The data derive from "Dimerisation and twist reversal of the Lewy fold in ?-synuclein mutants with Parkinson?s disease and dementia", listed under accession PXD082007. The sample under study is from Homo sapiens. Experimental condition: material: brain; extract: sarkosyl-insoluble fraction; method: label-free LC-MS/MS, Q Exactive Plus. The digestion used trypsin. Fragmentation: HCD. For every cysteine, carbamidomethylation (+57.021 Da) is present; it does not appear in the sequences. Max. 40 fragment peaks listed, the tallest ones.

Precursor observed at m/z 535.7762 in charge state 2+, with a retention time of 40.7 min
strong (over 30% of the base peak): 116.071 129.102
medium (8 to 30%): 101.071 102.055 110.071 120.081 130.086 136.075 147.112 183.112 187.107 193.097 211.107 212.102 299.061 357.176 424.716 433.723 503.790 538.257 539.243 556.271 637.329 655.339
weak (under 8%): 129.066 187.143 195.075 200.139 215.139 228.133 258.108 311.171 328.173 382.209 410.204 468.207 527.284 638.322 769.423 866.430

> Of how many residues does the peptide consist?
It contains 10 residues.

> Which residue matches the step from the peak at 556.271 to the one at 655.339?
Gap: 99.068 | Match: valine (V) | Residue mass: 99.068

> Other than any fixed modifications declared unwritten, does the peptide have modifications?
No, none to report.

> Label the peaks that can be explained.
y1 +P at 116.07, y2 +A at 187.11, b2 +QV at 228.13, b3 +E at 357.18, b5 +QA at 556.27, b6 +V at 655.34, b2-NH3 at 211.11, b4-NH3 at 468.21, b5-H2O at 538.26, b5-NH3 at 539.24, b6-H2O at 637.33, b8-H2O at 866.43, a1 at 101.07, a2 at 200.14, int EQ at 258.11, imm(E) at 102.06

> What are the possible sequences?
QVEQAVQTAP
Posterior probability: 99%
Could also be: none found

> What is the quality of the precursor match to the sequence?
The m/z calculates to 535.7775, so the error is -2.4 ppm.